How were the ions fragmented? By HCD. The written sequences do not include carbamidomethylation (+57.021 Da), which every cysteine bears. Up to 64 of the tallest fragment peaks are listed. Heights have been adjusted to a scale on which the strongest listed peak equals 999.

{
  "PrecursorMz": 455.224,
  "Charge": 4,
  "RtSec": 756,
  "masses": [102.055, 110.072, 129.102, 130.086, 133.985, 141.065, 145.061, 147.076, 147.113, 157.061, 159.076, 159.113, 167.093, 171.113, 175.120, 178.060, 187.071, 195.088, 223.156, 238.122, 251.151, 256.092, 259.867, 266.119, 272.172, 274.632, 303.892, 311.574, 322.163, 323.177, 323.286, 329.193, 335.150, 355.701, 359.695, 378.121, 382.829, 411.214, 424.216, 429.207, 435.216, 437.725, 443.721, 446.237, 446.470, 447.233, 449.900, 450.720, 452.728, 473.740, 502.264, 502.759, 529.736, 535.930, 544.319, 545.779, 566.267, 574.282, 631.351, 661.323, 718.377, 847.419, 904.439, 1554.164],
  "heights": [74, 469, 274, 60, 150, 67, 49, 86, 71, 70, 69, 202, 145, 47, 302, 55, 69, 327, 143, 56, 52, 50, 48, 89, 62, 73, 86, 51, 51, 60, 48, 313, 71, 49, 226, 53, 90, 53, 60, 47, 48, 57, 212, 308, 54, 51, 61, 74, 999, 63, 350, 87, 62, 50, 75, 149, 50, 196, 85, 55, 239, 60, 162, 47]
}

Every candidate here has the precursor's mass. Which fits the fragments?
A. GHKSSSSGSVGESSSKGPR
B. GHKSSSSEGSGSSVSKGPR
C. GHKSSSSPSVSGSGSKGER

Best fit: A
The b and y ions that match come to 17 for A, 8 for B and 5 for C.

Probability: 99%
Annotated peaks:
- y1 +R, 175.120
- y2 +P, 272.172
- y3 +G, 329.193
- y5 +SK, 544.319
- y6 +S, 631.351
- y7 +S, 718.377
- y7++, 359.695
- y8 +E, 847.419
- y8++, 424.216
- y9 +G, 904.439
- y9++, 452.728
- y10++ +V, 502.264
- y11++ +S, 545.779
- y12++ +G, 574.282
- y14++ +SS, 661.323
- b2 +GH, 195.088
- b3 +K, 323.177
- y9-H2O++, 443.721
- b6-H2O, 566.267
- a2, 167.093
- precursor-H2O++++, 450.720
- internal SG, 145.061
- internal GE-CO, 159.076
- internal GE, 187.071
- imm(E), 102.055
- imm(H), 110.072